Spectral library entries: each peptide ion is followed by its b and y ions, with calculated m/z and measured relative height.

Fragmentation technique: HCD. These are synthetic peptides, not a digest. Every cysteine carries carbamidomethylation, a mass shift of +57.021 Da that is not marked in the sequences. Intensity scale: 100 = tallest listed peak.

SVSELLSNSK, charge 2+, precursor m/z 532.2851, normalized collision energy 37
147.11 14 y1
187.11 78 b2
234.14 30 y2
274.14 12 b3
348.19 39 y3
403.18 5 b4
435.22 100 y4
548.30 65 y5
661.39 56 y6
790.43 15 y7
877.46 89 y8

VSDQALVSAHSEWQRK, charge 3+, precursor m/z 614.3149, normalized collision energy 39
147.11 18 y1
187.11 32 b2
302.13 6 b3
303.21 8 y2
430.19 3 b4
431.27 10 y3
485.75 37 y7²⁺
501.23 6 b5
521.26 13 y8²⁺
564.78 35 y9²⁺
617.35 34 y4
670.86 19 y11²⁺
706.38 23 y12²⁺
746.39 20 y5
770.40 4 y13²⁺
827.92 2 y14²⁺
833.43 81 y6
871.43 8 y15²⁺
970.49 50 y7
1041.52 28 y8
1128.55 100 y9
1227.62 42 y10
1340.71 12 y11
1411.74 7 y12

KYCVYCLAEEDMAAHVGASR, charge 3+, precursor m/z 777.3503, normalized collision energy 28
175.12 28 y1
292.17 9 b2
313.67 39 y6²⁺
349.19 18 y7²⁺
384.71 19 y8²⁺
390.21 100 y4
450.23 43 y9²⁺
452.20 10 b3
489.28 78 y5
507.74 12 y10²⁺
551.26 26 b4
572.26 22 y11²⁺
594.26 8 b9²⁺
626.34 86 y6
672.30 27 y13²⁺
697.37 66 y7
714.33 24 b5
716.30 9 b11²⁺
728.85 24 y14²⁺
768.41 61 y8
808.86 23 y15²⁺
874.36 19 b6
890.39 33 y16²⁺
921.39 9 b15²⁺
939.93 11 y17²⁺
970.92 9 b16²⁺
1019.94 26 y18²⁺
1101.47 12 y19²⁺
1143.52 21 y11

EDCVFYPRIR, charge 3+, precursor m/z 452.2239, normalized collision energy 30
175.12 14 y1
245.08 1 b2
271.18 13 y4²⁺
288.20 1 y2
352.71 30 y5²⁺
426.25 100 y6²⁺
475.78 47 y7²⁺
541.36 7 y4
555.80 37 y8²⁺
613.31 12 y9²⁺
704.42 2 y5
851.49 2 y6

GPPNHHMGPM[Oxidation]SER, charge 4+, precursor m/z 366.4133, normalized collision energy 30
155.08 39 b2
175.12 52 y1
304.16 8 y2
318.14 9 y5²⁺
320.65 5 b6²⁺
346.66 6 y6²⁺
366.18 6 b4
386.17 22 b7²⁺
391.19 100 y3
414.68 73 b8²⁺
436.86 8 y11³⁺
538.23 6 y4
549.23 6 y9²⁺
640.30 5 b6
692.30 8 y6

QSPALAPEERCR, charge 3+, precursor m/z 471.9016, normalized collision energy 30
175.12 2 y1
216.10 5 b2
246.13 1 y3²⁺
310.65 9 y4²⁺
313.15 2 b3
335.15 1 y2
423.70 14 y6²⁺
459.22 27 y7²⁺
491.25 1 y3
515.76 32 y8²⁺
551.28 37 y9²⁺
599.80 100 y10²⁺
620.29 2 b11²⁺
620.29 2 y4
643.32 7 y11²⁺
846.39 3 y6
917.43 1 y7
1101.55 1 y9

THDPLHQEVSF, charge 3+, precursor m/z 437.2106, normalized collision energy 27
166.09 100 y1
239.11 28 b2
253.12 25 y2
351.17 4 b6²⁺
354.14 21 b3
415.20 25 b7²⁺
479.72 86 b8²⁺
529.26 28 b9²⁺
564.28 20 b5
572.77 17 b10²⁺
701.34 10 b6
829.40 2 b7
958.44 3 b8

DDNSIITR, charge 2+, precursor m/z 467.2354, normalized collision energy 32
175.12 27 y1
231.06 26 b2
276.17 36 y2
345.10 9 b3
389.25 100 y3
432.14 8 b4
502.33 44 y4
589.37 54 y5
703.41 40 y6
818.44 2 y7

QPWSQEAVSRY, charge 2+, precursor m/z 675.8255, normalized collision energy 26
182.08 22 y1
338.18 9 y2
412.20 6 b3
425.21 85 y3
499.23 5 b4
524.28 51 y4
563.27 23 y9²⁺
585.29 23 b10²⁺
595.32 69 y5
611.80 15 y10²⁺
627.29 6 b5
724.36 100 y6
852.42 57 y7
939.45 74 y8
1125.53 53 y9
1169.57 7 b10

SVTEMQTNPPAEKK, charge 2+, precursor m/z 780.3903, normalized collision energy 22
147.11 6 y1
187.11 6 b2
275.21 24 y2
404.25 5 y3
417.20 8 b4
548.24 9 b5
669.39 100 y6
687.34 88 y12²⁺
777.34 8 b7
783.44 21 y7
884.48 25 y8
891.39 32 b8
1012.54 26 y9
1143.58 17 y10
1285.57 13 b12